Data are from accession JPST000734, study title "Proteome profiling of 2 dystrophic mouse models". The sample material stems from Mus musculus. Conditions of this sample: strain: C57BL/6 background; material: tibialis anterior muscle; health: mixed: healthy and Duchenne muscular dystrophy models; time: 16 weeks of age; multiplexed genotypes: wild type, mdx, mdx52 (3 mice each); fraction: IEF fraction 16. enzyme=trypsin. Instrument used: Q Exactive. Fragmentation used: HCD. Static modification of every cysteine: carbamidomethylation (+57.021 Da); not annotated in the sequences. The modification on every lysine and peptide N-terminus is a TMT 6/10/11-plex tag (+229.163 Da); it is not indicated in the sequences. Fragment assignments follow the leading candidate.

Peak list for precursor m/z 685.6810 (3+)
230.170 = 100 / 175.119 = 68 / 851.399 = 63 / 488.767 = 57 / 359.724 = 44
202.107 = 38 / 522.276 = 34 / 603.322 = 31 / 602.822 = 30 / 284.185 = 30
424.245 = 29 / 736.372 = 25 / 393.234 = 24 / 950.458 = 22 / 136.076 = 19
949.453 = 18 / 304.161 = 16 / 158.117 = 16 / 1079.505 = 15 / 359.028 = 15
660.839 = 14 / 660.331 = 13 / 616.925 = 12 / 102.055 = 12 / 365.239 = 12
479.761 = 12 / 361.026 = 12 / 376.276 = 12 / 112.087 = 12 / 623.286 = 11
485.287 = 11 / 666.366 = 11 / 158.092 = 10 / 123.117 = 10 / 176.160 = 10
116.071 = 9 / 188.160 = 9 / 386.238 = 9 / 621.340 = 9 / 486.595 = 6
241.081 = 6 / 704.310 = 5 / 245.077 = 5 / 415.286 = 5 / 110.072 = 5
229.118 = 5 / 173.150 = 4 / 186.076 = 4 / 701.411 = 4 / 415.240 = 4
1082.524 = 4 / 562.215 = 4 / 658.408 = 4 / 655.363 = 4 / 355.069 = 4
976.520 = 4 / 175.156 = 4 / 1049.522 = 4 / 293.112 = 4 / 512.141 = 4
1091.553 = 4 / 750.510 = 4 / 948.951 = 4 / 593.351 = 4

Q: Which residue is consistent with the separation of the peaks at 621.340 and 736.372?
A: Taking the difference yields 115.032, in agreement with aspartate (D), residue mass 115.027.

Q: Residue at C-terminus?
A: Arginine, written R.

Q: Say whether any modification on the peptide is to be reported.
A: No, there is none to report.

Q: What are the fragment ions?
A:
* 175.119 = y1 +R
* 304.161 = y2 +E
* 359.724 = y4^2+ +GK
* 424.245 = y5^2+ +E
* 976.520 = y6 +E
* 488.767 = y6^2+
* 1091.553 = y7 +D
* 602.822 = y8^2+ +I
* 660.331 = y9^2+ +D
* 393.234 = b1 +Y
* 522.276 = b2 +E
* 621.340 = b3 +V
* 736.372 = b4 +D
* 851.399 = b5 +D
* 1079.505 = b7 +ID
* 158.092 = y1-17
* 701.411 = y4-17
* 415.240 = y5-18^2+
* 479.761 = y6-18^2+
* 365.239 = a1
* 593.351 = a3
* 229.118 = int. EV
* 245.077 = int. DE
* 415.286 = int. GK
* 102.055 = imm(E)
* 112.087 = imm(R-17)
* 136.076 = imm(Y)
* 230.170 = intact tag
* 603.322 = y8^2+ isotope
* 660.839 = y9^2+ isotope

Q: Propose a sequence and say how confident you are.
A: YEVDDIDEEGKER - confident, 99%